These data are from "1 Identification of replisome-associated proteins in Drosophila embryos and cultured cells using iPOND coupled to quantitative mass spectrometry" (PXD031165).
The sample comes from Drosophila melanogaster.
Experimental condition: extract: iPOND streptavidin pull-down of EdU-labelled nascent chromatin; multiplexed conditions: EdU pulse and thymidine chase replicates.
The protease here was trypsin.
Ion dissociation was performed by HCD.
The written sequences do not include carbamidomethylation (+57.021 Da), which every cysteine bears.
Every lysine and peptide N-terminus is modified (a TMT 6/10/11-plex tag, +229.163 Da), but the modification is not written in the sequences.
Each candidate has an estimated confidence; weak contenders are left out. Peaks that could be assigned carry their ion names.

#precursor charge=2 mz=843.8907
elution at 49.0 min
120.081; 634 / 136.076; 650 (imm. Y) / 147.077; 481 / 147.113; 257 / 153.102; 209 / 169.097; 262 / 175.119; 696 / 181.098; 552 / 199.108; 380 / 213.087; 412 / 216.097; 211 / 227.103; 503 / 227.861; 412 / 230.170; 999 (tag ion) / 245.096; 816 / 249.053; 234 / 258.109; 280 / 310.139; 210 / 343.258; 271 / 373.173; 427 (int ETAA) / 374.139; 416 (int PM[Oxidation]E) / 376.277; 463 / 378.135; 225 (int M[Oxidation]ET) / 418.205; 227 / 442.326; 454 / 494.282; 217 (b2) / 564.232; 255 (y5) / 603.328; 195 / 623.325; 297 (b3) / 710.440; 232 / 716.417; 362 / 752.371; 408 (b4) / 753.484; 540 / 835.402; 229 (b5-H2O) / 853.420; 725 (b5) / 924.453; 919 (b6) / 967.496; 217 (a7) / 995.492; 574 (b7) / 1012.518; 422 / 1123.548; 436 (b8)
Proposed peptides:
- YTEETAAQPM[Oxidation]ETA (prob. 99%)
Modifications: oxidation on M10; Chemical formula: C68[13C]4H112N15[15N]O28S; Monoisotopic mass: 1685.7657 Da; Explained intensity: 42%; Backbone bonds with an ion: 7 of 12; From protein: GEO07453p1 (RpL26, Q9VVU2); Location: 137-149; Protein's organism: Drosophila melanogaster